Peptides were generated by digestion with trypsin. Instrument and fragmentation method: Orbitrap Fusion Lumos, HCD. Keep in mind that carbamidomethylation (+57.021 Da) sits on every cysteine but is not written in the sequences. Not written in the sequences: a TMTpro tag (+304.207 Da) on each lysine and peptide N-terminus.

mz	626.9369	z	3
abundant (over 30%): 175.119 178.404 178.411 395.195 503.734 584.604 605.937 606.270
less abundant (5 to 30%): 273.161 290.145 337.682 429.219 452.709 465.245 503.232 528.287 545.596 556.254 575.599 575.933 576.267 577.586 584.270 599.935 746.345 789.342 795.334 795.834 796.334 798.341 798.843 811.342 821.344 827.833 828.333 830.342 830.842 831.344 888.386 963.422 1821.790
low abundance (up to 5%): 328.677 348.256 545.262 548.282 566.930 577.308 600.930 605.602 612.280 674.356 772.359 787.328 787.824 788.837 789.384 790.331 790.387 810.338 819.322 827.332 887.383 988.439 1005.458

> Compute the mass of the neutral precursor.
1877.789 Da [(m/z − 1.00728) × 3].

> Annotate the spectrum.
y1 (175.119), y2 (290.145), y4 2+ (273.161), y5 (674.356), y5 2+ (337.682), y6 (789.384), y6 2+ (395.195), y7 2+ (452.709), y8 (1005.458), y8 2+ (503.232), b1 (465.245), b2 (612.280), b10 2+ (795.334), y3-NH3 (429.219), y4-NH3 (528.287), y5-H2O 2+ (328.677), y6-NH3 (772.359), y7-NH3 (887.383), y8-NH3 (988.439), b2-CH4SO (548.282), b4-CH4SO (810.338), precursor-CH4SO 3+ (605.602), y8 2+ M+1 (503.734), b10 2+ M+1 (795.834), b10 2+ M+2 (796.334)

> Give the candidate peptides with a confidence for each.
CM[Oxidation]M[Oxidation]DTDDEVRDR
Confidence in the match: 0.99
Other possibilities: none

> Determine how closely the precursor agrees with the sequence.
+0.5 ppm, based on a calculated m/z of 626.9366.

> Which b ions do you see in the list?
b1, b2 and b10.